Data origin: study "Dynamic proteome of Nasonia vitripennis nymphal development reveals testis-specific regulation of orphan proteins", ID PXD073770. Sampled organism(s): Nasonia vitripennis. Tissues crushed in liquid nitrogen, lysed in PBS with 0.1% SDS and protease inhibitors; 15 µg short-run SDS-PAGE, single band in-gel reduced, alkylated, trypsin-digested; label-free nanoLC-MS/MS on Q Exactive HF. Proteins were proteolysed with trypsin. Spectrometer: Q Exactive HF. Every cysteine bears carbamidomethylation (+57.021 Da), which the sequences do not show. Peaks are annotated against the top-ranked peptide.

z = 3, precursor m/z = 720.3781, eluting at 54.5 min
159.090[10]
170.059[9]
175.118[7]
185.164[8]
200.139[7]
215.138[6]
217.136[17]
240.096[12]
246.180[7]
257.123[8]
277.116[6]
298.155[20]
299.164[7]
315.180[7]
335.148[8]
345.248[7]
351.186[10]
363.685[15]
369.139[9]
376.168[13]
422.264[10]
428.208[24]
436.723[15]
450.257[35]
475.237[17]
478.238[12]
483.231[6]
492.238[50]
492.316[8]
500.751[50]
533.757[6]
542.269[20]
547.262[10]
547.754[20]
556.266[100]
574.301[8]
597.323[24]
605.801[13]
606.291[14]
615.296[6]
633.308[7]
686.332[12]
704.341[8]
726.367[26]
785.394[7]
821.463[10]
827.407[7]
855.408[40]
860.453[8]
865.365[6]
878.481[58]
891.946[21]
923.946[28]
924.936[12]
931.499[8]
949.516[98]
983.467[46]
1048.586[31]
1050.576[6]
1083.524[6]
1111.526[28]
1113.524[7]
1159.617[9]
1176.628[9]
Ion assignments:
y_2 246.180
y_3 345.248
y_4 492.316
y_7 821.463
y_8 878.481
y_9 949.516
y_10 1048.586
y_11 1176.628
b_3 351.186
b_4 450.257
b_5 597.323
b_5^2 299.164
b_6 726.367
b_6^2 363.685
b_7 855.408
b_7^2 428.208
b_8 983.467
b_8^2 492.238
b_9 1111.526
b_9^2 556.266
b_10^2 605.801
y_9-H2O 931.499
y_11-NH3 1159.617
b_8-H2O^2 483.231
b_9-H2O^2 547.262
b_9-NH3^2 547.754
a_4 422.264
a_9 1083.524
internal QQ 257.123
internal FE 277.116
internal PMF 376.168
internal PMFV 475.237
internal PMFVV 574.301
Potential peptides:
1. RGHVFEEQQVAGTPMFVVK, 90%
PTMs: none | Elemental formula: C97H151N27O27S | Calculated mass: 2158.0993 Da | Error: +6.1 ppm | Bonds covered: 13 of 18 | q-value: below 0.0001 | From protein: Tr-type G domain-containing protein (A0A7M7G7I0) | Location: 753-771 | Organism: Nasonia vitripennis | Precursor neutral mass: 2158.112 Da | Residues whose order the peaks leave open: R1-H3, T13-M15, V18-K19